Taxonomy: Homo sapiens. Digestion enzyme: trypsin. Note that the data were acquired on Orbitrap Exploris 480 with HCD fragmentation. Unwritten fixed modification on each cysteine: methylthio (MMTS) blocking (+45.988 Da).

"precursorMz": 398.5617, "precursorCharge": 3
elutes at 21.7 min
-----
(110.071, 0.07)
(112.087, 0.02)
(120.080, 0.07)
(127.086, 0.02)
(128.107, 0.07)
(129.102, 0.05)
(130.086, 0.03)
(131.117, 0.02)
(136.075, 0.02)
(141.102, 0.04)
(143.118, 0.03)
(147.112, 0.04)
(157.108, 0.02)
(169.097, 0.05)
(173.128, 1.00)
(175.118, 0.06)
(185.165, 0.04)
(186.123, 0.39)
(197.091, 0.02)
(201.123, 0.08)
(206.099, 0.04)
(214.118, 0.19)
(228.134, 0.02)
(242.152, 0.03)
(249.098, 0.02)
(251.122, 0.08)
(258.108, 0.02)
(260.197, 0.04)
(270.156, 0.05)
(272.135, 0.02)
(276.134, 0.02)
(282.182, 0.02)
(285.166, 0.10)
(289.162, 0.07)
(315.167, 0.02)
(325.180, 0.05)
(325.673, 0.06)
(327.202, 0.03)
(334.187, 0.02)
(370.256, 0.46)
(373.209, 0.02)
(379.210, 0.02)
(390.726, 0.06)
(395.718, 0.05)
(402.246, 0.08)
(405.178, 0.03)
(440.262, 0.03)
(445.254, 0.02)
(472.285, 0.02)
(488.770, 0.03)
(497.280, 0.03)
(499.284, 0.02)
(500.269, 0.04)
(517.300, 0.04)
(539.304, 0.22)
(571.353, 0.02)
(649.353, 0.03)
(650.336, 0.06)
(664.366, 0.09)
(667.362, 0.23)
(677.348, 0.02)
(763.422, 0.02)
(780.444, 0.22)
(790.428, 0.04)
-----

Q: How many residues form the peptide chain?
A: 10 residues in total.

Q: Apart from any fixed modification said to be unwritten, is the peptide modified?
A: None.

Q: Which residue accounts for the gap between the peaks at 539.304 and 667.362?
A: The residue mass of glutamine (Q) is 128.059, which matches the gap of 128.058.

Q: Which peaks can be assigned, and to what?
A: 175.118 y1 +R; 289.162 y2 +N; 402.246 y3 +I; 539.304 y4 +H; 270.156 y4++; 667.362 y5 +Q; 334.187 y5++; 780.444 y6 +I; 390.726 y6++; 440.262 y7++ +V; 497.280 y8++ +N; 201.123 b2 +SI; 315.167 b3 +N; 157.108 y1-H2O; 272.135 y2-NH3; 650.336 y5-NH3; 325.673 y5-NH3++; 763.422 y6-NH3; 488.770 y8-NH3++; 173.128 a2; 186.123 int(NV-CO); 214.118 int(NV); 228.134 int(IN); 242.152 int(IQ); 327.202 int(INV); 379.210 int(IQH); 110.071 Imm-H; 112.087 Imm-R-NH3

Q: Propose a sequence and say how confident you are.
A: SINVIQHINR, probability 99%

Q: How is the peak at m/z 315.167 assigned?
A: For m/z 315.167, the assignment is b3: the first 3 residues (SIN), charge 1+.

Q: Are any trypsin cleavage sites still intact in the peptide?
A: None.

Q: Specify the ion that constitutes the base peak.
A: m/z 173.128 = a2; the first 2 residues (SI), charge 1+, minus CO.

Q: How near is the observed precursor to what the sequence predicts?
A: We calculate m/z 398.5632, so the error is -3.7 ppm.